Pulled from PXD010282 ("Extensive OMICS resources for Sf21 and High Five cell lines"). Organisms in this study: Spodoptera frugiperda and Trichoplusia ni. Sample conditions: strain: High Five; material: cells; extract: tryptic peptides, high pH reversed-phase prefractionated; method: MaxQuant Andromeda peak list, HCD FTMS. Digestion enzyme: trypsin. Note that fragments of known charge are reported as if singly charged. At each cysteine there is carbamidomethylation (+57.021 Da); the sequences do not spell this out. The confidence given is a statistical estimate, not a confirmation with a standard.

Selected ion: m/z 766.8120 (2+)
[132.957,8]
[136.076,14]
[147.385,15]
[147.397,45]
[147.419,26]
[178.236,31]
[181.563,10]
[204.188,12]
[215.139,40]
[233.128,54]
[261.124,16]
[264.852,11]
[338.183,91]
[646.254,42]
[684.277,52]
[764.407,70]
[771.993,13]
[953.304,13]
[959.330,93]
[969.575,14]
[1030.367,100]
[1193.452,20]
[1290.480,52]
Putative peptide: ELPYACDACDYR, very strong, 99%
Calculated mass: 1531.6072 Da; Error: +1.5 ppm; Backbone bonds with an ion: 6 of 11; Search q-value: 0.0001; Protein: Uncharacterized protein LOC113493124 (LOC113493124, A0A7E5VEQ8); Protein positions: 843-854; Taxon: Trichoplusia ni; Measured neutral mass: 1531.609 Da
Identified fragments: 136.076 [immonium Y], 215.139 [a2+], 233.128 [int PY-CO], 261.124 [int PY], 338.183 [y2+], 684.277 [y5+], 959.330 [y7+], 1030.367 [y8+], 1193.452 [y9+], 1290.480 [y10+]